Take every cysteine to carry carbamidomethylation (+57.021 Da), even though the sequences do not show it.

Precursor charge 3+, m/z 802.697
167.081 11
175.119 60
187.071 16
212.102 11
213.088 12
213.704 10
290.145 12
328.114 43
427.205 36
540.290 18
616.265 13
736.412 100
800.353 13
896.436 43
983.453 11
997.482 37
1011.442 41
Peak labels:
175.119	y1
290.145	y2
427.205	y3
540.290	y4
736.412	y6
896.436	y7
997.482	y8
187.071	b2
616.265	b6
800.353	b8
1011.442	b10
983.453	a10
212.102	int. PN
213.088	int. PD
328.114	int. PDD
ID: ADGESRPSPNPDDATCPVIHDR
Certainty: 0.99
Elemental formula: C97H152N32O38S; Calculated mass: 2405.0666 Da; Observed mass: 2405.069 Da

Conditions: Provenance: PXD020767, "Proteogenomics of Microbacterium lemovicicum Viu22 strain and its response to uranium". This sample is of Microbacterium sp. LEw-1055 origin. The sample: strain: Viu22. The proteins had been digested by trypsin. The mass spectrometer used for acquisition was Q Exactive HF.